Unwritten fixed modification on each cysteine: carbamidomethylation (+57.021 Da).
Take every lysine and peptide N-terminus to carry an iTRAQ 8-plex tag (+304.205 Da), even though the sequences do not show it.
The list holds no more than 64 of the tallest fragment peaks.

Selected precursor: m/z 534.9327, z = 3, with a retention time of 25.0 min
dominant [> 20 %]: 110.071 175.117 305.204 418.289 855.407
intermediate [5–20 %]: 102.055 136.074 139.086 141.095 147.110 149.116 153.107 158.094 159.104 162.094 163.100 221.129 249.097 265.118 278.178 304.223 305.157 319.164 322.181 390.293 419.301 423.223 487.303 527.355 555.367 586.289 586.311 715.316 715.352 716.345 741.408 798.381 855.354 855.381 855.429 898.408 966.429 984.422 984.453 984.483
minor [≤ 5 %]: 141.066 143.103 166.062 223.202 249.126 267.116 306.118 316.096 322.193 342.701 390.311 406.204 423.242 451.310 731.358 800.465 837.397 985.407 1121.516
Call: LHEGM[Oxidation]EYTFR
Probability correct: 99%
Not ruled out: none in contention
Modified residues: oxidation on M5
Elemental formula: C64[13C]7H107N18[15N]O21S
Monoisotopic mass: 1601.7815 Da
Mass error: -3.2 ppm
Cleavages seen: 9 of 9
Organism: Felis catus
Neutral mass: 1601.776 Da
Residues whose order the peaks leave open: none
Interpreted peaks: 102.055 = E immonium, 110.071 = H immonium, 136.074 = Y immonium, 158.094 = y1-17, 175.117 = y1, 265.118 = internal-YT, 278.178 = b2(2+), 305.157 = y2-17, 322.193 = y2, 342.701 = b3(2+), 390.293 = a1, 406.204 = y3-17, 418.289 = b1, 423.242 = y3, 527.355 = a2, 586.289 = y4, 715.352 = y5, 741.408 = b4

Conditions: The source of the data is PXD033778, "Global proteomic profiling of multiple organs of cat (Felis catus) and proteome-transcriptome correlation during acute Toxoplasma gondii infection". The specimen is from Felis catus. Experimental condition: time: 7 days post-infection. Cleavage enzyme: trypsin. MS/MS acquired on TripleTOF 5600.